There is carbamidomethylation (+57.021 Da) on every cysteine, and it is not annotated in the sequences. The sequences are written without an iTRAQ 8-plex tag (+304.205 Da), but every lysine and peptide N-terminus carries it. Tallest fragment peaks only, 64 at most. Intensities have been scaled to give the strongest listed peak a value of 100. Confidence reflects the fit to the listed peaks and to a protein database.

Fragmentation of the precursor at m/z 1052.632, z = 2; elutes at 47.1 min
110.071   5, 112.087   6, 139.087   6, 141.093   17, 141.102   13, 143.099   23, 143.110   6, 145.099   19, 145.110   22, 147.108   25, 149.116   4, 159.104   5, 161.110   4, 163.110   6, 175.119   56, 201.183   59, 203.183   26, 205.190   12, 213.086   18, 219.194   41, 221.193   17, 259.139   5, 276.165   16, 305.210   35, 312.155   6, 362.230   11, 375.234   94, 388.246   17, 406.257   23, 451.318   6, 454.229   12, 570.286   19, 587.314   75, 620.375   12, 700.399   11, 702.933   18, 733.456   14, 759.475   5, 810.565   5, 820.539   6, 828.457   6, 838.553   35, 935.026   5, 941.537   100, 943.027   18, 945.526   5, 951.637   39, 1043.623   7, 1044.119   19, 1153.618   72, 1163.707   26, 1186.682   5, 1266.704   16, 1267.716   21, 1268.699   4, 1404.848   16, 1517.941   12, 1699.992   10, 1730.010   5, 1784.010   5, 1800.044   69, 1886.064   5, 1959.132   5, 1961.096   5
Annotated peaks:
mz,ion
112.087,imm. R-NH3
175.119,y1
213.086,int(PD)
259.139,y2-NH3
276.165,y2
305.210,cleaved tag
312.155,int(PDV)
375.234,y3
406.257,b1
454.229,int(PDLQ)
570.286,y5-NH3
587.314,y5
700.399,y6
702.933,b7^2
759.475,b8^2
810.565,a2
820.539,b2-H2O
828.457,y7
838.553,b2
941.537,y8
951.637,b3
1043.623,precursor-H2O^2
1044.119,precursor-NH3^2
1153.618,y10
1163.707,b5
1266.704,y11
1267.716,y11 isotope
1404.848,b7
1517.941,b8
1730.010,b10
First choice: TKLPDLQIPDVTR
ID confidence: almost certain
Monoisotopic mass: 2103.2513 Da
Intensity explained: 61%
Bonds covered: 10 of 12
Protein: Large ribosomal subunit protein uL11 C-terminal domain-containing protein (PCOR1329_LOCUS31391, A0ABN9SPP0)
Order not shown by the fragments: P4-D5, P9-D10

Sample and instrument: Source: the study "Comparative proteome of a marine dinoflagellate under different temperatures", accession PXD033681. Sample source (organism): Prorocentrum donghaiense. The sample: material: cells; medium: K medium in filtered seawater (30 psu); itraq mix: 19, 22, 25 and 28 °C, two biological replicates each. Proteins were subjected to digestion with trypsin. Instrument = Q Exactive; fragmentation = HCD.